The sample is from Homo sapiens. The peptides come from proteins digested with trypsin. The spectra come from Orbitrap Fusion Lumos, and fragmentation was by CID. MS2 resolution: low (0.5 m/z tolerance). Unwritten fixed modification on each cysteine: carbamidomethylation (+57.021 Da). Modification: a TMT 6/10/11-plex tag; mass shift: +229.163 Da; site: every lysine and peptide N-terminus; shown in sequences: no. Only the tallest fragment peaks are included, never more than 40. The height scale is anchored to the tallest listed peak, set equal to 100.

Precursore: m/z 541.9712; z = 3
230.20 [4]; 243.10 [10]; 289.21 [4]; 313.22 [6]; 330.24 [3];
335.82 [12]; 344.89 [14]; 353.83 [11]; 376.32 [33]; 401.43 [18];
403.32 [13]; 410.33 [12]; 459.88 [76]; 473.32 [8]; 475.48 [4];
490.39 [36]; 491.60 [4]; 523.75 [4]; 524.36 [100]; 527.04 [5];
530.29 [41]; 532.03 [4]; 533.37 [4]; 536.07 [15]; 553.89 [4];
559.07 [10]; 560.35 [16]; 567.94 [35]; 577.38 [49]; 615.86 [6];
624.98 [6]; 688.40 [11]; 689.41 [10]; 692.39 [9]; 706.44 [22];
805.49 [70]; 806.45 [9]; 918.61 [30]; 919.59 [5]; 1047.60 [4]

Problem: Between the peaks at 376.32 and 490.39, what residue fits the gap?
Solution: The gap is 114.07, which matches asparagine (N), residue mass 114.04.

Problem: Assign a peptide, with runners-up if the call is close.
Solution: FADEILESNK
Confidence: very strong

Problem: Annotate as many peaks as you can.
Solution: 289.21: y3++; 353.83: y4++; 376.32: y1+; 401.43: y5-H2O++; 403.32: b5++; 410.33: y5++; 459.88: b6++; 473.32: y2-NH3+; 490.39: y2+; 524.36: b7++; 536.07: parent-H2O+++; 559.07: b8-H2O++; 560.35: y3-NH3+; 567.94: b8++; 577.38: y3+; 688.40: y4-H2O+; 692.39: b4+; 706.44: y4+; 805.49: b5+; 806.45: b5+ isotope; 918.61: b6+; 919.59: b6+ isotope; 1047.60: b7+

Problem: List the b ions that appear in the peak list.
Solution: b4, b5, b6, b7 and b8.

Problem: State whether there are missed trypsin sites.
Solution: None were missed.

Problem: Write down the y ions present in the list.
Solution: y1, y2, y3, y4 and y5.